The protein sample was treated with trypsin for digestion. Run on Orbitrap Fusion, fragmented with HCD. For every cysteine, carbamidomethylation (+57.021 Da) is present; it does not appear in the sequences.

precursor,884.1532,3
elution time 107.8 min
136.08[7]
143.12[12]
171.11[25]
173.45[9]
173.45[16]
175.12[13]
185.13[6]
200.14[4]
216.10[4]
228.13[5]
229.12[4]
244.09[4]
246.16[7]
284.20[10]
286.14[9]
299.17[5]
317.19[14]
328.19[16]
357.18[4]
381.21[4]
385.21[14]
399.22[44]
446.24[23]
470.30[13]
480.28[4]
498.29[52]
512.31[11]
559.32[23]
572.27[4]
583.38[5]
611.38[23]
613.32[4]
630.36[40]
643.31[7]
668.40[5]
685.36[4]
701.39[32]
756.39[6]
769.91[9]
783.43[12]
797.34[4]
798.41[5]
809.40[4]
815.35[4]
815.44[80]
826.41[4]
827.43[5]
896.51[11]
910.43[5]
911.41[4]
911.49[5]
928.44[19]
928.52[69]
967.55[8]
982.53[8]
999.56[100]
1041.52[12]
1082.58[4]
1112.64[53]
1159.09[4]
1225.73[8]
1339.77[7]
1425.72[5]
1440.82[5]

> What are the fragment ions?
{"175.12": "y1", "246.16": "y2", "317.19": "y3", "446.24": "y4", "559.32": "y5", "630.36": "y6", "701.39": "y7", "815.44": "y8", "928.52": "y9", "999.56": "y10", "1112.64": "y11", "1225.73": "y12", "1339.77": "y13", "1440.82": "y14", "171.11": "b2", "284.20": "b3", "399.22": "b4", "498.29": "b5", "611.38": "b6", "668.40": "b7", "783.43": "b8", "896.51": "b9", "967.55": "b10", "1082.58": "b11", "1425.72": "b14", "798.41": "y8-17", "911.49": "y9-17", "982.53": "y10-17", "381.21": "b4-18", "480.28": "b5-18", "143.12": "a2", "470.30": "a5", "583.38": "a6", "185.13": "int(IA)", "200.14": "int(NL-28)", "216.10": "int(TN)", "228.13": "int(NL)", "229.12": "int(LD)", "244.09": "int(DQ)", "286.14": "int(IGD)", "299.17": "int(ALN)", "328.19": "int(VLD)", "357.18": "int(GDIA)", "385.21": "int(DVIG)"}

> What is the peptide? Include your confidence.
AVLDVIGDIADQTNLLALNAAIEAAR 99%

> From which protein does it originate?
Methyl-accepting chemotaxis protein (SMUL_0810, A0AA86DXJ5, Sulfurospirillum multivorans), residues 367 to 392.

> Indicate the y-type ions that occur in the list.
y1, y2, y3, y4, y5, y6, y7, y8, y9, y10, y11, y12, y13 and y14.

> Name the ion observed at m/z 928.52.
What appears at m/z 928.52 is y9, namely the last 9 residues (LNAAIEAAR), charge 1+.